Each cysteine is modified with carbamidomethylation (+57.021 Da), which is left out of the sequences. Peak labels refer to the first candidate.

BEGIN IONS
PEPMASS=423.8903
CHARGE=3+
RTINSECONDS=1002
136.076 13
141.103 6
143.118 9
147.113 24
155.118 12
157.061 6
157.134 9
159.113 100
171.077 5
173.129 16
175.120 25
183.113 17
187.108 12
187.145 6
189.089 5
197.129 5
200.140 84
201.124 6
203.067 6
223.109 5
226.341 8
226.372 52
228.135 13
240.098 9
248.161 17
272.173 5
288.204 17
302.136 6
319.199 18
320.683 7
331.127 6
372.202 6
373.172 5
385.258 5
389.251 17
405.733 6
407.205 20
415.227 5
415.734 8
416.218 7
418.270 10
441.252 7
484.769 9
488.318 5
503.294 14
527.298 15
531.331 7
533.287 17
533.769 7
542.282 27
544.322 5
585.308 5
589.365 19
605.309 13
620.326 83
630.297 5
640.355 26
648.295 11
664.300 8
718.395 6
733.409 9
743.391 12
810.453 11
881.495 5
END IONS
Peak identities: 175.120 is y1 | 503.294 is y4 | 640.355 is y5 | 320.683 is y5++ | 810.453 is y7 | 405.733 is y7++ | 881.495 is y8 | 441.252 is y8++ | 484.769 is y9++ | 542.282 is y10++ | 187.108 is b2 | 302.136 is b3 | 533.769 is y10-NH3++ | 159.113 is a2 | 331.127 is internal-N[Deamidated]SAG | 373.172 is internal-VN[Deamidated]SA
Top hit: SVN[Deamidated]SAGLHTVQR
How sure: near certain
Also possible: nothing close
Calculated monoisotopic mass: 1268.6473 Da
Error: +1.4 ppm
Share of listed intensity explained: 29%
Protein: Partitioning defective 3 homolog (PARD3, Q8TEW0)
Location: 393-404
Precursor neutral mass: 1268.649 Da
Residues whose order the peaks leave open: S1-V2, G6-L7, T9-Q11

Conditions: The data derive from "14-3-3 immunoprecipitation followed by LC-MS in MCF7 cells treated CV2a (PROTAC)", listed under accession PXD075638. The sample originates from Homo sapiens. Recorded for this sample: strain: MCF7; material: cells; extract: pan-14-3-3 immunoprecipitation. Proteolytic enzyme: trypsin. The peptide ions were fragmented by HCD; the mass spectrometer was Orbitrap Exploris 480.